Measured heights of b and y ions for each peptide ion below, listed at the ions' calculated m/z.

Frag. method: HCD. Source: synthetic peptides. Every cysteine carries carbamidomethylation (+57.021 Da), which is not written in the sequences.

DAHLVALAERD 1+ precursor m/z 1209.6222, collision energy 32
290.146 17 y2
324.130 30 b3
419.188 3 y3
437.214 39 b4
490.226 5 y4
536.283 33 b5
603.310 4 y5
607.320 42 b6
674.347 5 y6
720.404 21 b7
773.415 4 y7
791.441 13 b8
886.499 3 y8
920.484 7 b9
1023.558 3 y9
1076.585 18 b10
1094.595 100 y10

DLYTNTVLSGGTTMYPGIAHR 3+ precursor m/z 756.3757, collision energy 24
175.119 11 y1
229.118 49 b2
312.178 6 y2
325.690 36 y6++
383.215 19 y3
392.182 17 b3
407.222 11 y7++
493.229 14 b4
553.320 7 y5
630.811 10 y12++
650.373 100 y6
674.327 43 y13++
708.320 11 b6
730.869 79 y14++
780.404 20 y15++
813.437 34 y7
830.927 29 y16++
887.949 58 y17++
938.473 89 y18++
944.477 17 y8
1020.004 79 y19++
1045.525 9 y9
1323.643 7 b13
1347.647 15 y13
1460.731 10 y14

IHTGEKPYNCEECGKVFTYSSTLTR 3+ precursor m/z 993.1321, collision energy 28
175.119 15 y1
251.150 100 b2
352.198 33 b3
664.362 17 y6
666.357 23 b6
760.382 17 y13++
827.426 27 y7
902.393 32 b15++
928.473 38 y8
951.927 29 b16++
1075.542 81 y9
1156.520 48 y19++
1157.517 55 b19++
1174.610 58 y10
1220.567 27 y20++
1313.599 30 y22++
1364.123 75 y23++